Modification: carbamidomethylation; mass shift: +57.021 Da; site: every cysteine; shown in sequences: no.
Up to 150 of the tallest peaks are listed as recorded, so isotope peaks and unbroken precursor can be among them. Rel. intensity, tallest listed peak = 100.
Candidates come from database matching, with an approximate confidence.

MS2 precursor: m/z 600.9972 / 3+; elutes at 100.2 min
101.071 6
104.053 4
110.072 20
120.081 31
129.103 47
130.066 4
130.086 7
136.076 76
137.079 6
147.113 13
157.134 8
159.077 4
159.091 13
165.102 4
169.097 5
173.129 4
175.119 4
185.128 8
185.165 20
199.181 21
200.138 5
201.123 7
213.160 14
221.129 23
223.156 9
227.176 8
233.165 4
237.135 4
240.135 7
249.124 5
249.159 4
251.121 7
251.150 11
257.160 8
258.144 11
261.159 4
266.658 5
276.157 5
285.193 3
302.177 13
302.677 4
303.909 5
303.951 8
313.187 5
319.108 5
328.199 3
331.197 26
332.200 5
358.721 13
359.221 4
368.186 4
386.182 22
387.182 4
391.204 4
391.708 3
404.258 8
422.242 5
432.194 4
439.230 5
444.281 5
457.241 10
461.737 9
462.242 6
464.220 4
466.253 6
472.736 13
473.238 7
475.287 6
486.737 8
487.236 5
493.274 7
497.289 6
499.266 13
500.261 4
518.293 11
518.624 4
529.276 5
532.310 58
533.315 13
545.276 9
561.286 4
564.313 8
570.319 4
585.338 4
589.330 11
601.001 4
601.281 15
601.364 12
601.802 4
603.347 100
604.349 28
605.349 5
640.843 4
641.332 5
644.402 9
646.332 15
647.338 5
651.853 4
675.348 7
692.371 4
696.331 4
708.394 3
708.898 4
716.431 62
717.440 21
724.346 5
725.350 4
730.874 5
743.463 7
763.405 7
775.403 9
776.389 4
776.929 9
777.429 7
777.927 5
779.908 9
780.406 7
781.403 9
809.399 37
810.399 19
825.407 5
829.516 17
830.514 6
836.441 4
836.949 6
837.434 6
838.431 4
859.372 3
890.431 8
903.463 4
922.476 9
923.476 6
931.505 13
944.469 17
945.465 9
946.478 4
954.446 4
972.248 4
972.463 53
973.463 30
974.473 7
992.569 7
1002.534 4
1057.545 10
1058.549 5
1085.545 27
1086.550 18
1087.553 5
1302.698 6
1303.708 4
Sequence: TFHIFYYLLAGAKEK
Conf.: very strong, 99%
Could also be: none in contention
Formula: C89H129N19O21
Precursor error: +4.8 ppm
Explained intensity: 68%
Backbone bonds with an ion: 12 of 14
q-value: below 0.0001
Observed mass: 1799.970 Da
Labelled peaks:
603.347 → y6
136.076 → imm(Y)
716.431 → y7
532.310 → y5
972.463 → b7
129.103 → y1-H2O
809.399 → b6
120.081 → imm(F)
973.463 → b7 isotope
604.349 → y6 isotope
1085.545 → b8
221.129 → a2
386.182 → b3
199.181 → int. LL-CO
717.440 → y7 isotope
110.072 → imm(H)
810.399 → b6 isotope
1086.550 → b8 isotope
829.516 → y8
944.469 → a7
646.332 → b5
302.177 → y6²⁺
499.266 → b4
147.113 → y1
533.315 → y5 isotope
358.721 → y7²⁺
518.293 → y13³⁺
258.144 → y2-H2O
251.150 → int. HI
1057.545 → a8
776.929 → y13²⁺
945.465 → a7 isotope
781.403 → a6
223.156 → int. HI-CO
486.737 → b7²⁺
257.160 → int. GAK
227.176 → int. LL
157.134 → int. LA-CO
185.128 → int. LA
763.405 → b13²⁺
974.473 → b7 2nd isotope
130.086 → y1-NH3
992.569 → y9
777.429 → y13²⁺ isotope
137.079 → imm(Y) isotope
830.514 → y8 isotope
475.287 → y4
1302.698 → y11
276.157 → y2
1058.549 → a8 isotope
647.338 → b5 isotope
200.138 → int. AK
249.124 → b2
487.236 → b7²⁺ isotope
605.349 → y6 2nd isotope
266.658 → y5²⁺
1087.553 → b8 2nd isotope
313.187 → int. LAGA
777.927 → y13²⁺ 2nd isotope
651.853 → y11²⁺
561.286 → int. HIFY
518.624 → y13³⁺ isotope
708.898 → y12²⁺ isotope
585.338 → y6-H2O
387.182 → b3 isotope
302.677 → y6²⁺ isotope
954.446 → b7-H2O
261.159 → int. IF
359.221 → y7²⁺ isotope
233.165 → int. IF-CO
1303.708 → y11 isotope
328.199 → int. AGAK
708.394 → y12²⁺

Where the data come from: The biological material was derived from Mus musculus. Conditions of this sample: genotype: wild type; health: healthy. Digestion enzyme: trypsin. Precursors were fragmented using HCD; instrument: Q Exactive HF-X.